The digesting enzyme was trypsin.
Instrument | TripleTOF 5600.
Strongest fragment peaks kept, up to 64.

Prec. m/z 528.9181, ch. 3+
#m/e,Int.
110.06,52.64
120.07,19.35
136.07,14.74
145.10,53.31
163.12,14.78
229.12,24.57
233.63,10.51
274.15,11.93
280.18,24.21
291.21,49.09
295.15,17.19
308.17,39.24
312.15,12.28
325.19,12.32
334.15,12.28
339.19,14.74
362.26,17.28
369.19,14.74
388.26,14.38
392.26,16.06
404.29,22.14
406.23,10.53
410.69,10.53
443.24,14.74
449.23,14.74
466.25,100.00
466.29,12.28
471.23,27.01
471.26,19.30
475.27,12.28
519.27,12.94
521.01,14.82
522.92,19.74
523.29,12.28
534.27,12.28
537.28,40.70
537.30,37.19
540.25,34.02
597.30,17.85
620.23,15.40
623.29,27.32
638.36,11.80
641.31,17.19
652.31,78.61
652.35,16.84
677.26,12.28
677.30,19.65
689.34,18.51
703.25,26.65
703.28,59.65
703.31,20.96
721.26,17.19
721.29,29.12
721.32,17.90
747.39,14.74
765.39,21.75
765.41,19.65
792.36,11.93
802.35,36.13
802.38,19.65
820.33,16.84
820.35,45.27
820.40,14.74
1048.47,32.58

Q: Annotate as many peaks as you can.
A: 466.25 [y4] | 652.31 [y6] | 703.28 [b4-H2O] | 820.35 [b5] | 537.28 [y5] | 308.17 [b1] | 802.35 [b5-H2O] | 1048.47 [b7] | 721.29 [b4] | 471.23 [b2] | 229.12 [internal ID] | 280.18 [a1] | 765.39 [y7] | 522.92 [p-H2O+++] | 295.15 [y2-NH3] | 620.23 [b3] | 136.07 [Y immonium] | 443.24 [a2] | 449.23 [y4-NH3] | 747.39 [y7-H2O] | 792.36 [a5] | 233.63 [y4++]

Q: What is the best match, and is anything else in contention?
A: (+144.10)-YYC(+45.99)TVIDAPGHR, probability 99%

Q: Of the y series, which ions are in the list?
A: y4, y5, y6 and y7.

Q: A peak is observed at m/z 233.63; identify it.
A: That peak, m/z 233.63, is y4++: the last 4 residues (PGHR), charge 2+.